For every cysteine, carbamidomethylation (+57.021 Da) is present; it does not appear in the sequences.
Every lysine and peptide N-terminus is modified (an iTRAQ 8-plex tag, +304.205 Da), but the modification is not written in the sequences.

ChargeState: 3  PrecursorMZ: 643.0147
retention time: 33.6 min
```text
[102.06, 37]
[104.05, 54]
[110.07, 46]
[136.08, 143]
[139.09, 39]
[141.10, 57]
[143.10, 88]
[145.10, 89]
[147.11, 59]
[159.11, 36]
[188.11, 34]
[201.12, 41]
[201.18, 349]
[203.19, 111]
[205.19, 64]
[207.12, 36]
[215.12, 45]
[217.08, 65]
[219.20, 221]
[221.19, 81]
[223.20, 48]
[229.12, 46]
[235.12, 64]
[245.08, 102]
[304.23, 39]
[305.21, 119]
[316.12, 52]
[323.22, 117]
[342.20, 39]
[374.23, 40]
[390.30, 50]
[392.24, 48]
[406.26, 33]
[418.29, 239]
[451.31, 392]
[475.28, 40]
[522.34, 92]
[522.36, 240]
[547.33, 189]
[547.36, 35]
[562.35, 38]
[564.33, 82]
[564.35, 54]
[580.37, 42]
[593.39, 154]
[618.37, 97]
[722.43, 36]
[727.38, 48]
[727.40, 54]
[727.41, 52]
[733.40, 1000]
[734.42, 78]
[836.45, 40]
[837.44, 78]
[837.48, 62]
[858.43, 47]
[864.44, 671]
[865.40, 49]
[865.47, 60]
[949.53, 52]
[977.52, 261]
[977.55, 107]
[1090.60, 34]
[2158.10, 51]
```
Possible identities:
1. LEADMLLDEAAK (confidence 99%)
Mods: only the fixed ones
Error: -19.2 ppm
Explained intensity: 55%
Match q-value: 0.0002
Neutral mass: 1926.022 Da
Peak identities: 451.31: y1, 522.36: y2, 593.39: y3, 722.43: y4, 418.29: b1, 547.33: b2, 618.37: b3, 733.40: b4, 864.44: b5, 977.52: b6, 1090.60: b7, 390.30: a1, 217.08: DE-CO internal, 229.12: LD internal, 245.08: DE internal, 342.20: LLD internal, 102.06: imm E, 104.05: imm M, 305.21: tag ion

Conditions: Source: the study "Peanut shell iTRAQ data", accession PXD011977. The sample comes from Arachis hypogaea. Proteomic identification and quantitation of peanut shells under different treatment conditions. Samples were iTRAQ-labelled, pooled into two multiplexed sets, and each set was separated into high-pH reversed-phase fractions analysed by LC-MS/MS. Recorded for this sample: run type: fraction series; material: shell; extract: high-pH reversed-phase peptide fraction; itraq channels: mixed treatment conditions. Proteolysis was carried out with trypsin. What were the spectra measured on? TripleTOF 5600.